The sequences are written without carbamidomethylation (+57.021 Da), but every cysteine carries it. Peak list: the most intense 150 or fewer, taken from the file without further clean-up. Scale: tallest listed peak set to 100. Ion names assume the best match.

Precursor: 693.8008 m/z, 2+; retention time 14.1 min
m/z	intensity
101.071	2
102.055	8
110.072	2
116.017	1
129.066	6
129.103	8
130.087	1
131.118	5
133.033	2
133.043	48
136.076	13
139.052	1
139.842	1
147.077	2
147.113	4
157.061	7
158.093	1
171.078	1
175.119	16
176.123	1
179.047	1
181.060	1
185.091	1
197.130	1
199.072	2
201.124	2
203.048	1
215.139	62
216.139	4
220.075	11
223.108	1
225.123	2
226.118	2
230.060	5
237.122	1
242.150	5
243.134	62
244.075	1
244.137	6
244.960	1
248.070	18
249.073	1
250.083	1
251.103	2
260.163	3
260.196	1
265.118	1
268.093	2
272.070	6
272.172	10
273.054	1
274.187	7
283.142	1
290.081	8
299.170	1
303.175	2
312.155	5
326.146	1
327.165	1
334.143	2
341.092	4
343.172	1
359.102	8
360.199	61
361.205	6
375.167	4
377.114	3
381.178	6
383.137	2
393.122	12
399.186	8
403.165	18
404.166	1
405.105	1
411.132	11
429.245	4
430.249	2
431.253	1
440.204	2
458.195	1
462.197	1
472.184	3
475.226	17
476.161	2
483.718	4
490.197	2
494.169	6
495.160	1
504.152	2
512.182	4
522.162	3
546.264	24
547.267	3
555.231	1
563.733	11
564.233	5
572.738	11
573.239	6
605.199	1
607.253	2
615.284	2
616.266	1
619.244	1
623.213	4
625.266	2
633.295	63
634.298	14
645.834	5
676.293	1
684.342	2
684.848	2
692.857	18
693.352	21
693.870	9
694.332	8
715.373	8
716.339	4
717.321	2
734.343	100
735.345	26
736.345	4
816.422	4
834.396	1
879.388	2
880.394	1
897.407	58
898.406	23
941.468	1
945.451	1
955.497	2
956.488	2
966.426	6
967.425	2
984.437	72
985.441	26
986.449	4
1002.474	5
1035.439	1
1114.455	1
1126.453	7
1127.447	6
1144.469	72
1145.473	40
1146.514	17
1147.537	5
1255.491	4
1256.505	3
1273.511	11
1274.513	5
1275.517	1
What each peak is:
y1	175.12
y2	303.18
y3	360.20
y4	475.23
y5	546.26
y6	633.30
y7	734.34
y8	897.41
y9	984.44
y10	1144.47
y10++	572.74
y11	1273.51
b2	243.13
b3	403.17
b4	490.20
y1-NH3	158.09
y3-NH3	343.17
y4-NH3	458.20
y6-H2O	615.28
y6-NH3	616.27
y7-NH3	717.32
y8-H2O	879.39
y8-H2O++	440.20
y9-H2O	966.43
y9-H2O++	483.72
y10-H2O	1126.45
y10-H2O++	563.73
y11-H2O	1255.49
b2-H2O	225.12
b4-H2O	472.18
a2	215.14
a3	375.17
internal CS-CO	220.08
internal SY-CO	223.11
internal CS-H2O	230.06
internal YT-CO	237.12
internal CS	248.07
internal SY	251.10
internal YT	265.12
internal EC-H2O	272.07
internal EC	290.08
internal ECS-H2O	359.10
internal ECS	377.11
internal CSY-H2O	393.12
internal CSY	411.13
internal CSYT	512.18
imm. Q	101.07
imm. E	102.06
imm. C(cam)	133.04
imm. Y	136.08
y1 isotope	176.12
b2 isotope	244.14
internal CS isotope	249.07
y3 isotope	361.21
b3 isotope	404.17
y5 isotope	547.27
y10-H2O++ isotope	564.23
y10++ isotope	573.24
y6 isotope	634.30
y7 isotope	735.35
y7 2nd isotope	736.35
y8-H2O isotope	880.39
y8 isotope	898.41
y9-H2O isotope	967.43
y9 isotope	985.44
y9 2nd isotope	986.45
y10-H2O isotope	1127.45
y10 isotope	1145.47
y11-H2O isotope	1256.51
y11 isotope	1274.51
y11 2nd isotope	1275.52
Call: IECSYTSADGQR
Confidence: secure
Modified residues: only the fixed ones; Molecular formula: C55H87N17O23S; Precursor error: -0.8 ppm; Intensity explained: 79%; Measured neutral mass: 1385.587 Da

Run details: Source species: Homo sapiens. Experimental condition: run type: fraction series; strain: Hep3B; material: cells; health: hepatocellular carcinoma; method: Q Exactive, data-dependent LC-MS/MS; fraction: fraction 17. Note that fragmentation was by HCD.